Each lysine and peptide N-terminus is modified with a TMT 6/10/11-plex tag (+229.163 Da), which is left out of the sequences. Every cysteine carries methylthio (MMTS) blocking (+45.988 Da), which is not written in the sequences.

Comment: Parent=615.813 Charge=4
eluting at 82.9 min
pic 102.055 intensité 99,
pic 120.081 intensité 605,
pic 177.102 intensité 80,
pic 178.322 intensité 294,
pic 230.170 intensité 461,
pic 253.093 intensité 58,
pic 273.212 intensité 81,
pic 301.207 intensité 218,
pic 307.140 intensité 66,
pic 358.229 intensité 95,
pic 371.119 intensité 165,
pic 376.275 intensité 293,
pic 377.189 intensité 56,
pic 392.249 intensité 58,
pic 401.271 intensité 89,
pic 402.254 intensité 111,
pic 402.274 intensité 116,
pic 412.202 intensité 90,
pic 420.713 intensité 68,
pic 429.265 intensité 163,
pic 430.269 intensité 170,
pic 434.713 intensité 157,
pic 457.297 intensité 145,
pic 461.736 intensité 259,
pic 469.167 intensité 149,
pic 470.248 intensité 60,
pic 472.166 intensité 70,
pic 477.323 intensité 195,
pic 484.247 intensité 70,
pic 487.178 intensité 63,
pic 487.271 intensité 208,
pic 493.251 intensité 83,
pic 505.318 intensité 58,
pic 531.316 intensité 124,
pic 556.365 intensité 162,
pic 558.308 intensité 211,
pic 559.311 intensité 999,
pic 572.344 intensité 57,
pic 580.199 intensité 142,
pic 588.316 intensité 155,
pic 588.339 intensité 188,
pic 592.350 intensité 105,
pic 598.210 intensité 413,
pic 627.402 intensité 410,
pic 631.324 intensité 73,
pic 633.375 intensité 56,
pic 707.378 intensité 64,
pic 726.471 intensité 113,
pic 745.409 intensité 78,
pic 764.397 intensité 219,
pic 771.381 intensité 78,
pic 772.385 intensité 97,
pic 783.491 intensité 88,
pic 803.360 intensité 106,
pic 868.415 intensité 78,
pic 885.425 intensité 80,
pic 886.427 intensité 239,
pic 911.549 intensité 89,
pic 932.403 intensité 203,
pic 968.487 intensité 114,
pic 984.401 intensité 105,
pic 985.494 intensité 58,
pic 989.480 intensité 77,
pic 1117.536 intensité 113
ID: NIVAVGAGFCDGLGFGDN[+0.9840]TK
Estimated confidence: very strong
Mods: deamidation on N18
Chemical formula: C102[13C]8H172N24[15N]2O33S2
Cleavages seen: 12 of 19
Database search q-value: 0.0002
Protein match: Glycerol-3-phosphate dehydrogenase [NAD(+)], cytoplasmic (Gpd1, P13707)
Location: 205-224
Observed mass: 2459.223 Da
Peak labels:
pic 102.055 intensité 99 [none],
pic 120.081 intensité 605 [imm(F)],
pic 177.102 intensité 80 [none],
pic 178.322 intensité 294 [none],
pic 230.170 intensité 461 [whole tag],
pic 253.093 intensité 58 [none],
pic 273.212 intensité 81 [none],
pic 301.207 intensité 218 [none],
pic 307.140 intensité 66 [none],
pic 358.229 intensité 95 [none],
pic 371.119 intensité 165 [none],
pic 376.275 intensité 293 [y1],
pic 377.189 intensité 56 [none],
pic 392.249 intensité 58 [none],
pic 401.271 intensité 89 [none],
pic 402.254 intensité 111 [none],
pic 402.274 intensité 116 [none],
pic 412.202 intensité 90 [none],
pic 420.713 intensité 68 [none],
pic 429.265 intensité 163 [none],
pic 430.269 intensité 170 [none],
pic 434.713 intensité 157 [none],
pic 457.297 intensité 145 [b2],
pic 461.736 intensité 259 [none],
pic 469.167 intensité 149 [none],
pic 470.248 intensité 60 [none],
pic 472.166 intensité 70 [none],
pic 477.323 intensité 195 [y2],
pic 484.247 intensité 70 [none],
pic 487.178 intensité 63 [none],
pic 487.271 intensité 208 [none],
pic 493.251 intensité 83 [none],
pic 505.318 intensité 58 [none],
pic 531.316 intensité 124 [none],
pic 556.365 intensité 162 [b3],
pic 558.308 intensité 211 [none],
pic 559.311 intensité 999 [none],
pic 572.344 intensité 57 [none],
pic 580.199 intensité 142 [none],
pic 588.316 intensité 155 [none],
pic 588.339 intensité 188 [none],
pic 592.350 intensité 105 [y3],
pic 598.210 intensité 413 [none],
pic 627.402 intensité 410 [b4],
pic 631.324 intensité 73 [none],
pic 633.375 intensité 56 [none],
pic 707.378 intensité 64 [y4],
pic 726.471 intensité 113 [b5],
pic 745.409 intensité 78 [none],
pic 764.397 intensité 219 [y5],
pic 771.381 intensité 78 [none],
pic 772.385 intensité 97 [none],
pic 783.491 intensité 88 [b6],
pic 803.360 intensité 106 [none],
pic 868.415 intensité 78 [none],
pic 885.425 intensité 80 [none],
pic 886.427 intensité 239 [none],
pic 911.549 intensité 89 [b8],
pic 932.403 intensité 203 [none],
pic 968.487 intensité 114 [y7],
pic 984.401 intensité 105 [none],
pic 985.494 intensité 58 [none],
pic 989.480 intensité 77 [none],
pic 1117.536 intensité 113 [none]

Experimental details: Derived from Mus musculus. The proteins had been digested by trypsin. Instrument: Orbitrap Fusion Lumos.